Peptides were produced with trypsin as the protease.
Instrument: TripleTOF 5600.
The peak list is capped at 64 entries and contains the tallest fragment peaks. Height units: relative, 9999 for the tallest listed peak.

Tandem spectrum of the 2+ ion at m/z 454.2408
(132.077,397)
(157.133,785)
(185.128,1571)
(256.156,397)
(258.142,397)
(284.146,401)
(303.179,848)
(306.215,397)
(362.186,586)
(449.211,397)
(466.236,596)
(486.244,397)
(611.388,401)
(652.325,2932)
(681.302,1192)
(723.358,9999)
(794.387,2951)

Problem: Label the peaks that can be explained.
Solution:
303.179	y2
466.236	y3
652.325	y4
723.358	y5
362.186	y5²⁺
794.387	y6
185.128	b2
449.211	y3-NH3
157.133	a2

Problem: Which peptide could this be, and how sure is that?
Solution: LAAWYQR, probability 0.99

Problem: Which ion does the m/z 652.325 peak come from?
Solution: At m/z 652.325 the ion is y4, which denotes the last 4 residues (WYQR), charge 1+.

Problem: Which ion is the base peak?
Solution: The peak at m/z 723.358 is the ion y5, which here means the last 5 residues (AWYQR), charge 1+.